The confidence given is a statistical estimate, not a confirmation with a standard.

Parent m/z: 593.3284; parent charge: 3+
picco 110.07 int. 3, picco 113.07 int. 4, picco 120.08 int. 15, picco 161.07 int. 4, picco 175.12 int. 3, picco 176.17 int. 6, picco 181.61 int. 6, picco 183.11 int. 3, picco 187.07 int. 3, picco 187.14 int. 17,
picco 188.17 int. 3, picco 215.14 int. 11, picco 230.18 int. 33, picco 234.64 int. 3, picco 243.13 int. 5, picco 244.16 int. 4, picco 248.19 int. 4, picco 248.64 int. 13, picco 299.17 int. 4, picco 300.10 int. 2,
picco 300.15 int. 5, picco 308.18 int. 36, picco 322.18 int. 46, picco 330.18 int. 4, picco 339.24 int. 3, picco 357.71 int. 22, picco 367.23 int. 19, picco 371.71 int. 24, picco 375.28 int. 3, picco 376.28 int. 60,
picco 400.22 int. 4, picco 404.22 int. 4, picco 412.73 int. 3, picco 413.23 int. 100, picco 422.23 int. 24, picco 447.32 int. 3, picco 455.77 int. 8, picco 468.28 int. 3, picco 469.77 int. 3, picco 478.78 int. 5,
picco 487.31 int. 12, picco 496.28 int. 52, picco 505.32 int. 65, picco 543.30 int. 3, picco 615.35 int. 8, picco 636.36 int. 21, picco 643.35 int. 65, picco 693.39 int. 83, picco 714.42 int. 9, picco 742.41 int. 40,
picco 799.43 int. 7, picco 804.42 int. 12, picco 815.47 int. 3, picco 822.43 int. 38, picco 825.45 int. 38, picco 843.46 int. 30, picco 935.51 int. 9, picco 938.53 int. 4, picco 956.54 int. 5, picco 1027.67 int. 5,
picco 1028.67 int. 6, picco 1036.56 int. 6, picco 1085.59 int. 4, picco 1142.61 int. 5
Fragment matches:
* 376.28 = y(1)
* 505.32 = y(2)
* 636.36 = y(3)
* 693.39 = y(4)
* 822.43 = y(5)
* 935.51 = y(6)
* 1036.56 = y(7)
* 367.23 = b(1)
* 496.28 = b(2)
* 248.64 = b(2)(2+)
* 643.35 = b(3)
* 322.18 = b(3)(2+)
* 742.41 = b(4)
* 371.71 = b(4)(2+)
* 843.46 = b(5)
* 422.23 = b(5)(2+)
* 956.54 = b(6)
* 478.78 = b(6)(2+)
* 1085.59 = b(7)
* 543.30 = b(7)(2+)
* 1142.61 = b(8)
* 487.31 = y(2)-H2O
* 244.16 = y(2)-H2O(2+)
* 804.42 = y(5)-H2O
* 825.45 = b(5)-H2O
* 413.23 = b(5)-H2O(2+)
* 938.53 = b(6)-H2O
* 469.77 = b(6)-H2O(2+)
* 339.24 = a(1)
* 468.28 = a(2)
* 615.35 = a(3)
* 714.42 = a(4)
* 815.47 = a(5)
* 187.07 = int EG
* 187.14 = int TL-CO
* 215.14 = int TL
* 243.13 = int LE
* 300.15 = int LEG
* 110.07 = immonium H
* 120.08 = immonium F
ID: [TMT6plex]-HEFVTLEGMEK[TMT6plex]
Estimated confidence: 0.99
Theoretical neutral mass: 1776.9486 Da; Mass error: +8.3 ppm; Matched intensity: 83%; Backbone bonds with an ion: 10 of 10; Protein match: Peptidase T (pepT, P65804); Residues: 382-392

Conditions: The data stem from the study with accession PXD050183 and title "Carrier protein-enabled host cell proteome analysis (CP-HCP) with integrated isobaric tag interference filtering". Sample: Escherichia coli. Sample conditions: strain: DH5-alpha; material: cell lysate digest; medium: LB broth. The digest was prepared with trypsin. Instrument: Orbitrap Fusion (fragmentation by HCD).